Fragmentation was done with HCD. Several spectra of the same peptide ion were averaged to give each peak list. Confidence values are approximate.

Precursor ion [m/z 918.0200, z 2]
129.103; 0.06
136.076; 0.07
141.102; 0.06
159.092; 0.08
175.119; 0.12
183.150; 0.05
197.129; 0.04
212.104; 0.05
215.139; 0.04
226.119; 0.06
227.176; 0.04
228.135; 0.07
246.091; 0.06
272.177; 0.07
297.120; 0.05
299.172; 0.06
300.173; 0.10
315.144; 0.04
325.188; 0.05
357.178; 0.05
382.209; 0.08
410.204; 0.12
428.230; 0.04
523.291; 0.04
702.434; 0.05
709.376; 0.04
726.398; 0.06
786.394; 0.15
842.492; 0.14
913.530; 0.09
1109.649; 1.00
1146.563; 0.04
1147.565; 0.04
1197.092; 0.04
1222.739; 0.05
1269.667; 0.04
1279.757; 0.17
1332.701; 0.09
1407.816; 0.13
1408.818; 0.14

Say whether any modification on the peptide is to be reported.
Modifications to report: none.

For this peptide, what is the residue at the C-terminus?
That is arginine (R).

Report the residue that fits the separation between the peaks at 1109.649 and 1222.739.
It works out to 113.090, which fits leucine or isoleucine (L/I) (residue mass 113.084).

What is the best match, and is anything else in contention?
LWQGAGLPVAPWVALTR, probability 0.99

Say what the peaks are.
| m/z | ion |
|---|---|
| 1109.65 | y10 |
| 1279.76 | y12 |
| 842.49 | y7 |
| 1408.82 | y14+i |
| 1407.82 | y14 |
| 175.12 | y1 |
| 300.17 | b2 |
| 913.53 | y8 |
| 159.09 | immonium W |
| 272.18 | a2 |
| 299.17 | internal GAGL |
| 726.40 | b7 |
| 1222.74 | y11 |
| 428.23 | b3 |
| 197.13 | internal PV |
| 709.38 | b7-NH3 |
| 215.14 | internal LT |
| 315.14 | internal WQ |

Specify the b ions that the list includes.
b2, b3 and b7.

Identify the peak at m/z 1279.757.
m/z 1279.757 is y12: the last 12 residues (GLPVAPWVALTR), charge 1+.

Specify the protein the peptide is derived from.
D-alanine--D-alanine ligase B (ddlB, P07862), residues 103 to 119.

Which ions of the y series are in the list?
y1, y7, y8, y10, y11, y12 and y14.